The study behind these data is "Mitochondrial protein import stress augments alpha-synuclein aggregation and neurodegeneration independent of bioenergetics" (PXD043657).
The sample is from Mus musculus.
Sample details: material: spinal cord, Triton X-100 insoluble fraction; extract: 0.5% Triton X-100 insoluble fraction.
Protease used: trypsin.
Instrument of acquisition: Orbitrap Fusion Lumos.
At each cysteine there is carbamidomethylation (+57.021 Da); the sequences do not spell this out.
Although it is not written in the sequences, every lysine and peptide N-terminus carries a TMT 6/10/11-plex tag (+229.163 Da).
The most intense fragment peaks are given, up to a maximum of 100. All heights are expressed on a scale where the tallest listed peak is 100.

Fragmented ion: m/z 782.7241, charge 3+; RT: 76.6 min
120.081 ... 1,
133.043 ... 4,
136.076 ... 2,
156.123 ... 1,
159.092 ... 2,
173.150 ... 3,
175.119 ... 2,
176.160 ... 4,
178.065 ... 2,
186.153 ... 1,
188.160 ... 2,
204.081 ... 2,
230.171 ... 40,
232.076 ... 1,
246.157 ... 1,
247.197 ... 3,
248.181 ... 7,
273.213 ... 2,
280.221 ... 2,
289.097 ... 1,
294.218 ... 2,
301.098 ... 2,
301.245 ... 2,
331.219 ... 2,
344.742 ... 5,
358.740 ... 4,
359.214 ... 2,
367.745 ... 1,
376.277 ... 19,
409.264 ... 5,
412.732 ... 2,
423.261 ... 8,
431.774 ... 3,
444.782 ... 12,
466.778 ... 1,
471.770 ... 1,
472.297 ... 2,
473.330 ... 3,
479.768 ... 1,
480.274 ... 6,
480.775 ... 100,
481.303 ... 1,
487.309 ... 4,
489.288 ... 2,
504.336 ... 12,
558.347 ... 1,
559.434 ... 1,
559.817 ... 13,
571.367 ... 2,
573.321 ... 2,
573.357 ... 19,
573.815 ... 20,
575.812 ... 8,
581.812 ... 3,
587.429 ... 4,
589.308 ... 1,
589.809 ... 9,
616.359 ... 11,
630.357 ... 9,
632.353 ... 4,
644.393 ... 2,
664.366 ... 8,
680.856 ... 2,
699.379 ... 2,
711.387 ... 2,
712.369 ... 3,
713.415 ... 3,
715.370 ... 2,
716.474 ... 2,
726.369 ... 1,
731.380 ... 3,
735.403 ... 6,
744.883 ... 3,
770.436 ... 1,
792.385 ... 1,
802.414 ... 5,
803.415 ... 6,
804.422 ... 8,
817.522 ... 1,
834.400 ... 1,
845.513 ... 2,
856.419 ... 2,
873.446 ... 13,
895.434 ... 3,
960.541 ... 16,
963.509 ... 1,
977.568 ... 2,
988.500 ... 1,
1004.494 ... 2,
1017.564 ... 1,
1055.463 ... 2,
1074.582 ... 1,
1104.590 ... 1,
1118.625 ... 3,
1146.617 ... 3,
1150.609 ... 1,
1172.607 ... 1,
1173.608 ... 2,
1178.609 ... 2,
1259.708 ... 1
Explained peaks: y1 at 376.277, y2 at 504.336, y3 at 664.366, y4 at 735.403, y5 at 895.434, y6 at 1055.463, b1 at 587.429, b1++ at 294.218, b2 at 716.474, b2++ at 358.740, b3 at 845.513, b3++ at 423.261, b4 at 960.541, b4++ at 480.775, b5 at 1178.609, b5++ at 589.809, b7++ at 726.369, y2-NH3 at 487.309, b4-H2O++ at 471.770, a1 at 559.434, a3 at 817.522, a5 at 1150.609, int. CA-CO at 204.081, int. CA at 232.076, int. CQ at 289.097, Imm-C(cam) at 133.043, Imm-W at 159.092, whole tag at 230.171
Possible identities:
#1 KEEDW(diox)ICCACQK, 90%
Modified residues: dioxidation on W5
Formula: C90[13C]12H163N22[15N]3O31S3
Theoretical neutral mass: 2345.1423 Da
Cleavages seen: 11 of 11
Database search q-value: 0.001
Source protein: Myelin-associated oligodendrocyte basic protein (Mobp, Q9D2P8)
Organism: Mus musculus
Precursor neutral mass: 2345.150 Da
Residues whose order the peaks leave open: none